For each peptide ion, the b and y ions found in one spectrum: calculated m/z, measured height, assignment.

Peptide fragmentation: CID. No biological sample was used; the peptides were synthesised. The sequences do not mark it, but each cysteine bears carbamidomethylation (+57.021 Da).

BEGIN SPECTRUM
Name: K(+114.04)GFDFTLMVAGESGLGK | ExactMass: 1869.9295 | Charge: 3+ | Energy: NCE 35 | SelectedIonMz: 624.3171
#Peak m/z;RA;assignment
187.6235;10;y4^2
204.1343;80;y2
231.1396;20;y5^2
317.2183;30;y3
359.6901;10;y8^2
374.2398;150;y4
405.6927;10;b6^2
409.2243;50;y9^2
447.2350;20;b3
461.2718;160;y5
462.2347;110;b7^2
474.7446;60;y10^2
527.7549;200;b8^2
531.2866;50;y11^2
562.2620;60;b4
577.2892;559;b9^2
581.8105;80;y12^2
590.3144;160;y6
612.8077;999;b10^2
641.3184;40;b11^2
647.3359;779;y7
705.8397;160;b12^2
709.3304;40;b5
712.8582;30;y14^2
718.3730;490;y8
749.3558;609;b13^2
777.8665;70;b14^2
786.3923;30;y15^2
810.3781;50;b6
814.9031;70;y16^2
817.4414;140;y9
834.4085;480;b15^2
862.9193;120;b16^2
923.4622;100;b7
948.4819;40;y10
1054.5027;70;b8
END SPECTRUM

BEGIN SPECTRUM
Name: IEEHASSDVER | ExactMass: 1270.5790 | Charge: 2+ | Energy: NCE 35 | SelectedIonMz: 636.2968
#Peak m/z;RA;assignment
243.1339;60;b2
304.1616;40;y2
372.1765;30;b3
377.6719;20;b7^2
403.2299;360;y3
450.7121;659;y8^2
484.7196;10;b9^2
509.2354;230;b4
515.2334;639;y9^2
518.2569;70;y4
549.2409;80;b10^2
579.7547;340;y10^2
580.2725;500;b5
605.2889;500;y5
667.3046;80;b6
692.3210;909;y6
754.3366;30;b7
763.3581;999;y7
869.3635;270;b8
900.4170;270;y8
968.4319;30;b9
1029.4596;230;y9
1097.4746;120;b10
END SPECTRUM

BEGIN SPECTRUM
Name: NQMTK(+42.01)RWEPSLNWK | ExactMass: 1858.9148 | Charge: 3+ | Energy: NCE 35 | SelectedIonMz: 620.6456
#Peak m/z;RA;assignment
243.1088;100;b2
372.7056;170;y6^2
374.1493;40;b3
401.2054;20;b6^2
447.2350;10;y3
475.1969;10;b4
494.2451;50;b7^2
558.7664;370;b8^2
560.3191;20;y4
607.2928;10;b9^2
608.3171;50;y9^2
647.3511;20;y5
693.3699;60;y10^2
744.4039;929;y6
801.4036;40;b6
809.4139;999;y12^2
857.4119;10;b13^2
873.4465;50;y7
987.4829;10;b7
1059.5258;20;y8
1116.5255;50;b8
END SPECTRUM

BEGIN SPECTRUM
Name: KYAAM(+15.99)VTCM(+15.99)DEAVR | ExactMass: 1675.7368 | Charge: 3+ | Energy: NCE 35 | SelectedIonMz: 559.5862
#Peak m/z;RA;assignment
173.1159;13;y3^2
175.1190;192;y1
217.6235;13;b4^2
274.1874;179;y2
291.1412;115;b5^2
292.1656;77;b2
295.1506;26;y5^2
340.6754;64;b6^2
345.2245;500;y3
363.2027;102;b3
368.6683;269;y6^2
391.1993;986;b7^2
434.2398;230;b4
448.6837;922;y7^2
471.2146;243;b8^2
474.2671;448;y4
499.2075;871;y8^2
544.7323;320;b9^2
548.7417;999;y9^2
581.2752;512;b5
589.2940;909;y5
602.2458;371;b10^2
622.2594;230;y10^2
657.7780;410;y11^2
666.7671;371;b11^2
680.3436;756;b6
693.2965;192;y12^2
702.2856;423;b12^2
736.3294;781;y6
751.8198;474;b13^2
774.8282;77;y13^2
781.3913;384;b7
896.3600;819;y7
941.4219;154;b8
997.4077;179;y8
1088.4574;13;b9
1096.4762;26;y9
END SPECTRUM

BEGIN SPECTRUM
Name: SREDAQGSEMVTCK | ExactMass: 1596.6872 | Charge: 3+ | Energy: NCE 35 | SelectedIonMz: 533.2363
#Peak m/z;RA;assignment
187.0951;10;b3^2
204.5992;20;y3^2
244.1404;50;b2
254.1334;10;y4^2
280.1272;70;b5^2
307.1435;160;y2
319.6537;170;y5^2
344.1565;300;b6^2
373.1830;110;b3
384.1750;80;y6^2
408.1911;999;y3
416.1832;330;b8^2
427.6910;120;y7^2
456.2017;310;y8^2
480.7045;729;b9^2
488.2100;100;b4
507.2596;849;y4
520.2310;100;y9^2
546.2247;320;b10^2
555.7495;649;y10^2
559.2471;150;b5
595.7590;939;b11^2
613.2630;30;y11^2
638.3000;849;y5
646.2828;330;b12^2
677.7843;60;y12^2
687.3057;270;b6
726.2981;270;b13^2
744.3271;130;b7
755.8348;10;y13^2
767.3427;220;y6
831.3591;80;b8
854.3746;60;y7
911.3961;230;y8
960.4017;130;b9
END SPECTRUM

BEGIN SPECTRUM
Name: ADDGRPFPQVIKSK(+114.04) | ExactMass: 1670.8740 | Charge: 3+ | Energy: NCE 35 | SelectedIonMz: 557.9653
#Peak m/z;RA;assignment
187.0713;60;b2
261.1557;20;y1
295.1870;30;y4^2
302.0983;30;b3
344.7213;40;y5^2
348.1878;80;y2
380.1747;60;b7^2
428.7010;170;b8^2
457.2769;859;y7^2
476.2827;210;y3
492.7303;549;b9^2
515.2208;70;b5
530.8111;40;y8^2
542.2645;649;b10^2
579.3375;80;y9^2
589.3668;769;y4
598.8066;110;b11^2
612.2736;10;b6
657.3881;50;y10^2
662.8541;20;b12^2
685.8988;270;y11^2
688.4352;539;y5
706.3701;50;b13^2
743.4122;999;y12^2
759.3420;390;b7
800.9257;120;y13^2
816.4938;60;y6
913.5466;40;y7
984.4534;70;b9
1083.5217;30;b10
1196.6058;10;b11
END SPECTRUM

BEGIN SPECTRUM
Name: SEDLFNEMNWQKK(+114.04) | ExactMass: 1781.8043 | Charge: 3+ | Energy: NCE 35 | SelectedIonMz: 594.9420
#Peak m/z;RA;assignment
217.0819;90;b2
261.1557;30;y1
332.1089;100;b3
352.1979;20;y4^2
389.2507;30;y2
409.2194;40;y5^2
445.1929;50;b4
474.7396;50;y6^2
517.3093;50;y3
539.2609;40;y7^2
669.8166;210;y9^2
703.3886;60;y4
706.3043;30;b6
726.3586;80;y10^2
761.8352;20;b12^2
783.8721;999;y11^2
817.4315;70;y5
835.3469;70;b7
848.3934;40;y12^2
948.4720;10;y6
966.3873;10;b8
1080.4303;20;b9
END SPECTRUM

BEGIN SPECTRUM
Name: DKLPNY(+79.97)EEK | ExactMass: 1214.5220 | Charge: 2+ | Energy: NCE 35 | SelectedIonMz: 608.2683
#Peak m/z;RA;assignment
227.6366;10;b4^2
244.1292;100;b2
276.1554;50;y2
357.2133;260;b3
405.1980;10;y3
486.7073;30;y7^2
550.7548;280;y8^2
568.3090;40;b5
648.2277;30;y4
762.2706;20;y5
811.3386;20;b6
859.3234;999;y6
940.3812;100;b7
972.4074;330;y7
1069.4238;60;b8
END SPECTRUM